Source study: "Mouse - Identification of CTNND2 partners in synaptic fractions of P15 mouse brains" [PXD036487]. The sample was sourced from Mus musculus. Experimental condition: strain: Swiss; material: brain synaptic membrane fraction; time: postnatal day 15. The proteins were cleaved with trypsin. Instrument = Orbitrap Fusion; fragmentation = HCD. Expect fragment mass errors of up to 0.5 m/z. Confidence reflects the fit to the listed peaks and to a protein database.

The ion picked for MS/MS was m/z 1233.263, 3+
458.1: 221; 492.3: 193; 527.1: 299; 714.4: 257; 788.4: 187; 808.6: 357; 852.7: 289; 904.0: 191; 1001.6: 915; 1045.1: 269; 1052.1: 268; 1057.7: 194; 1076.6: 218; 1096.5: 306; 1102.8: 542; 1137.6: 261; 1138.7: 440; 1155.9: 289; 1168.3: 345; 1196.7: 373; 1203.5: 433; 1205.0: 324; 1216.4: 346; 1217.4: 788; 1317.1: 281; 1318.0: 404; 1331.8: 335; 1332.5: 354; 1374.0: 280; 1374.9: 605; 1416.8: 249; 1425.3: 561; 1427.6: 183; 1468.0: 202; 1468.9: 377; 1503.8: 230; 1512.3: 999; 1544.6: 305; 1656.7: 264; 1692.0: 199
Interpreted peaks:
mz,ion
808.6,y6
1205.0,y10
788.4,y13++ +NEQ
1001.6,y17++
1052.1,y18++ +T
1102.8,y19++ +T
1217.4,y22++ +SAA
1317.1,y24++ +SL
Peptide call: AESTSSISSTNSLSAATTPTVENEQPSLVWFDRGK, 90%
Modified residues: none
Chemical formula: C157H249N43O60
Backbone bonds with an ion: 8 of 34
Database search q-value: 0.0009
Precursor neutral mass: 3696.767 Da
Order not shown by the fragments: A1-N11, S12-L13, S14-A16, P19-E22, N23-Q25, P26-V29, W30-K35